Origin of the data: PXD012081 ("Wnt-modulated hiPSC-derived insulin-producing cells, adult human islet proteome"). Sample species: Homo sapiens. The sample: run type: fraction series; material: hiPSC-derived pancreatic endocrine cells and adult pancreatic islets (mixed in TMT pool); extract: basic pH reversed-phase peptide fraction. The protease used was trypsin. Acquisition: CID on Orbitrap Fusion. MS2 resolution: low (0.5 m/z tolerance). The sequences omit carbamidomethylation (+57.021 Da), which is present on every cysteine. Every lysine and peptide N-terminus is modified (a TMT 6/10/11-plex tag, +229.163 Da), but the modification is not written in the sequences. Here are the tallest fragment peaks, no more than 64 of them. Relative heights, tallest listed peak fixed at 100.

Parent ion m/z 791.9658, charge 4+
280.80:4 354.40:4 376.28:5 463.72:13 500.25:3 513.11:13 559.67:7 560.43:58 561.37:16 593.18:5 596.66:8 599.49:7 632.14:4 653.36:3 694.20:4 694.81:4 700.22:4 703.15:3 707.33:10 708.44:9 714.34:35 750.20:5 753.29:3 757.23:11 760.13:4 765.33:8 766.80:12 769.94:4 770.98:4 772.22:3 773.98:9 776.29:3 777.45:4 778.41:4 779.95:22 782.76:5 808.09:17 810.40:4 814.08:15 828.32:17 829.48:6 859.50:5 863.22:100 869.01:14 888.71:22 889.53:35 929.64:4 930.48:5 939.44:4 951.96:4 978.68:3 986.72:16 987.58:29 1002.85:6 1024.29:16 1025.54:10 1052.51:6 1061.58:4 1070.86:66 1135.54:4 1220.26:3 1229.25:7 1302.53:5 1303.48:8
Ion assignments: 376.28 (y1) | 560.43 (y3) | 707.33 (y4) | 808.09 (y5) | 596.66 (y9++) | 930.48 (y13++) | 1070.86 (y16++) | 714.34 (y16+++) | 779.95 (y18+++) | 500.25 (b3) | 700.22 (b5) | 828.32 (b6) | 1024.29 (b8) | 889.53 (b13++) | 987.58 (b15++) | 1135.54 (b18++) | 810.40 (b6-H2O) | 561.37 (y3 13C) | 829.48 (b6 13C)
Candidate: AQAVTQPVPLAN(deam)KPVPAQSTFPSK
How sure: 0.70
Alternatives: AQAVTQPVPLANKPVPAQSTFPSK via the M+1 peak (prob. 0.25)
Organism: Homo sapiens
Neutral mass: 3163.834 Da